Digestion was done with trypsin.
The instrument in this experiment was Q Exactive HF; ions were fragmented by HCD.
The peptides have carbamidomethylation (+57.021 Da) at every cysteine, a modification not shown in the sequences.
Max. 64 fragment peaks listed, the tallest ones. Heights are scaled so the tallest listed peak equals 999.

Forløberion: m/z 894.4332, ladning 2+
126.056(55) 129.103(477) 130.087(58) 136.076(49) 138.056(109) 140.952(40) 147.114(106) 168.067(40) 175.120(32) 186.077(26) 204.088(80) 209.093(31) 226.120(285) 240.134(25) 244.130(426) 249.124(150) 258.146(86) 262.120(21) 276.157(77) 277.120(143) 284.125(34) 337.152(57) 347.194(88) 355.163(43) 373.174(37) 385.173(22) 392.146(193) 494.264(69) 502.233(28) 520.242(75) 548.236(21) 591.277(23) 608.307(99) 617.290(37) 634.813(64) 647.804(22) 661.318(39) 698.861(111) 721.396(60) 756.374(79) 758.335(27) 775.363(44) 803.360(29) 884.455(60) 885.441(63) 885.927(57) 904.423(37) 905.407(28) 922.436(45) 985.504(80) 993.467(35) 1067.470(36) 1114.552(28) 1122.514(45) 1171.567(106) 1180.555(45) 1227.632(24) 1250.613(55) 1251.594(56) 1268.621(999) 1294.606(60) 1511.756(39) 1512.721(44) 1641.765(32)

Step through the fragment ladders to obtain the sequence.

From precursor m/z 894.4332 and charge 2+, the neutral mass comes to 1786.852 Da.

The y ions, taken from the C-terminus, build up from water plus a proton (19.018):
y1 147.114: +128.096 = K
y2 276.157: +129.043 = E
y3 347.194: +71.037 = A
y4 494.264: +147.070 = F
y5 608.307: +114.043 = N
y6 721.396: +113.089 = L/I
y7 884.455: +163.059 = Y
y8 985.504: +101.049 = T
y9 1114.552: +129.048 = E
y10 1171.567: +57.015 = G
y11 1268.621: +97.054 = P
y13 1511.756: +243.135 = a gap that could be D + K, or R + S
Intact peptide (MH+) less the final y ion: 276.10 = a gap that could be E + F

Here is the b series, read from the N-terminus and starting from a proton (1.007):
b2 277.120: +276.113 = a gap that could be E + F
b3 392.146: +115.026 = D
b4 520.242: +128.096 = K
b5 617.290: +97.048 = P
b ion 803.360: +186.070 = a gap that could be W, or A + D, or E + G
b ion 1067.470: +264.110 = a gap that could be T + Y
b ion 1180.555: +113.085 = L/I
b ion 1294.606: +114.051 = N
b ion 1512.721: +218.115 = a gap that could be A + F
b ion 1641.765: +129.044 = E
From the last b ion to the whole peptide (MH+, less water): 128.08 = K

Partial sequence: <276.113>DKPGETYLNFAEK. L = Leu or Ile.

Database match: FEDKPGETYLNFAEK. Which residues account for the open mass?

FE weighs 276.111, for the gap of 276.113.
The peptide's calculated mass is 1786.841 Da.

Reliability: confident
Ion assignments: y11+ 1268.62, y1-H2O+ 129.10, int. DK 244.13, b3+ 392.15, a2+ 249.12, b2+ 277.12, y12++ 698.86, y1+ 147.11, y10+ 1171.57, y5+ 608.31, y3+ 347.19, y2-H2O+ 258.15, y8+ 985.50, y13++ 756.37, y2+ 276.16, b4+ 520.24, y4+ 494.26, y11++ 634.81, y6+ 721.40, y7+ 884.46, b11+ 1294.61, y1-NH3+ 130.09, precursor-NH3++ 885.93, y11-NH3+ 1251.59, y11-H2O+ 1250.61, imm. Y 136.08, b10+ 1180.56, b13+ 1512.72, a7+ 775.36, int. EDK-H2O 355.16, y13+ 1511.76, int. PGETYL 661.32, int. EDK 373.17, b5+ 617.29, b9+ 1067.47, int. PGE 284.13, b14+ 1641.77, b7+ 803.36, b4-H2O+ 502.23, y9+ 1114.55, y5-NH3+ 591.28, b11++ 647.80, int. PGET 385.17, int. PGETY 548.24, int. NF 262.12